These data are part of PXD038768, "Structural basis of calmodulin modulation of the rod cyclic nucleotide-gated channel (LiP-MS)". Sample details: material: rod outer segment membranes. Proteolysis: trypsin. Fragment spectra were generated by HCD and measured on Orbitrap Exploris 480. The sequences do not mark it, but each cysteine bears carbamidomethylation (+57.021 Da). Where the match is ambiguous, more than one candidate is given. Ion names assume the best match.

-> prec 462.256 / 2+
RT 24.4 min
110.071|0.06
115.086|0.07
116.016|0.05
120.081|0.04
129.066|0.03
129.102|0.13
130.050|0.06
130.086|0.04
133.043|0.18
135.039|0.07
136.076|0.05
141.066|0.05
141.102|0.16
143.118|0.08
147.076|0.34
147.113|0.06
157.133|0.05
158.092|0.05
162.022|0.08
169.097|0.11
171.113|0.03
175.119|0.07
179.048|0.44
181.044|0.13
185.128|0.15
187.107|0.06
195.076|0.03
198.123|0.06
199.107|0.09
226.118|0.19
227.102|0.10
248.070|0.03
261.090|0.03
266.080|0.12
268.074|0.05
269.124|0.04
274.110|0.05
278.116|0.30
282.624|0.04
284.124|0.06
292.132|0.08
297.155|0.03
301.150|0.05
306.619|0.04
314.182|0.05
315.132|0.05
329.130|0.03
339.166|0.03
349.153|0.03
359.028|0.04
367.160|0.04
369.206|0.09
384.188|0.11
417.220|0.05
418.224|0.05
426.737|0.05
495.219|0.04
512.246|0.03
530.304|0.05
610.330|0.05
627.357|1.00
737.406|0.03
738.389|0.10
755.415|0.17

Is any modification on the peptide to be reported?
No modifications to list.

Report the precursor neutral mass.
The expression (m/z − 1.00728) × 2 evaluates to 922.497 Da.

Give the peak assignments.
- 141.102: a2
- 158.092: y1-17
- 169.097: b2
- 175.119: y1
- 297.155: b3
- 314.182: y5^2
- 417.220: y3
- 418.224: y7-17^2
- 426.737: y7^2
- 530.304: y4
- 610.330: y5-17
- 627.357: y5
- 738.389: y6-17
- 755.415: y6

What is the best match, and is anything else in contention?
APQPLNQR
Match confidence: 99%
Alternative assignments: nothing close

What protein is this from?
carbonic anhydrase (CA14, E1BHD3), residues 265 to 272.

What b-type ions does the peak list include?
b2 and b3.

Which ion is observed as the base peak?
m/z 627.357 = y5; the last 5 residues (PLNQR), charge 1+.

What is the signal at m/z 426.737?
m/z 426.737 is assigned as y7^2, that is, the last 7 residues (PQPLNQR), charge 2+.